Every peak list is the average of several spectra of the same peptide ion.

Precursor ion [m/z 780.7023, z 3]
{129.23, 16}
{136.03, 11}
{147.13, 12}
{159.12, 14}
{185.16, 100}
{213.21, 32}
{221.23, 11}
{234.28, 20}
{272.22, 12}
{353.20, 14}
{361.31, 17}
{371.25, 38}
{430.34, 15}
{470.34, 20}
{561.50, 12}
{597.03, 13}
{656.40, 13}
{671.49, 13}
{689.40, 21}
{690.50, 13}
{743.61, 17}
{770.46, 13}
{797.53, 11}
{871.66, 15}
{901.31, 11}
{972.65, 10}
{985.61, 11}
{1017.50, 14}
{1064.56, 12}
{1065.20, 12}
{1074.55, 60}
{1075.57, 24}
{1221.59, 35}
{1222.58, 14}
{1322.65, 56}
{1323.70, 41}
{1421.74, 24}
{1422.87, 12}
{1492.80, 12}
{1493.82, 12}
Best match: LVTGSDSSTAVTFGC[Carbamidomethyl]NSWVHSK [99%]
Modifications: carbamidomethylation on C15
Molecular formula: C100H154N28O35S
Monoisotopic mass: 2339.0852 Da
Cleavages seen: 12 of 21
Identified fragments:
mz,ion
185.16,a2
1074.55,y9
1322.65,y11
371.25,y3 or b4
1221.59,y10
213.21,b2
1075.57,y9 M+1
1421.74,y12
234.28,y2
470.34,y4
129.23,y1-H2O
430.34,a5
1017.50,y8
159.12,Imm-W
353.20,y3-H2O or b4-H2O
1222.58,y10 M+1
656.40,y5
1064.56,y20^2
1492.80,y13
1422.87,y12 M+1
147.13,y1
1493.82,y13 M+1
985.61,y18^2 or b19^2
797.53,y14^2

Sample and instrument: Sample source (organism): Zea mays. For these spectra the fragmentation method was HCD. Fragment tolerance: 0.5 m/z.